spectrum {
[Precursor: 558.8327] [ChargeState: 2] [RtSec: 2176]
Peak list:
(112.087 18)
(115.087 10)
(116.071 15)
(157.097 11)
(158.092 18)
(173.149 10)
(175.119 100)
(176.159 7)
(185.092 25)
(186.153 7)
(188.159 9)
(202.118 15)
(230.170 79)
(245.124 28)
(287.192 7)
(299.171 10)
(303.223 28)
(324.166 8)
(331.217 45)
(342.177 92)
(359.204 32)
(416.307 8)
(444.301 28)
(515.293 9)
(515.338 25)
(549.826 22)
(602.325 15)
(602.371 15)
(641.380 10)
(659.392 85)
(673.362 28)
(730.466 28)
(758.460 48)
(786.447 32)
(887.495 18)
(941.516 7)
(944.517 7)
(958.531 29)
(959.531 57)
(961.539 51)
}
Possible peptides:
- [+229.1629]-TLASGVPSR (confidence 0.99)
Mods: a TMT 6/10/11-plex tag on the N-terminus
Monoisotopic mass: 1115.6502 Da
Precursor error: +0.6 ppm
Share of listed intensity explained: 76%
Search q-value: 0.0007
Precursor neutral mass: 1115.651 Da
Termini: one end was not made by the enzyme
Ion assignments:
ion	m/z
immonium R-NH3	112.087
int GV	157.097
y1-NH3+	158.092
y1+	175.119
int PS	185.092
tag ion	230.170
y2-NH3+	245.124
a1+	303.223
b1+	331.217
y3-NH3+	342.177
y3+	359.204
a2+	416.307
b2+	444.301
y5+	515.293
b3+	515.338
p-H2O++	549.826
y6+	602.325
b4+	602.371
b5-H2O+	641.380
b5+	659.392
y7+	673.362
a6+	730.466
b6+	758.460
y8+	786.447

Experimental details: Biological source: Oryctolagus cuniculus. Sample details: strain: New Zealand White; material: left ventricular myocardium; tmt channels: daunorubicin-treated and saline control, 3 animals each. Digest: trypsin. Acquired on Q Exactive with HCD.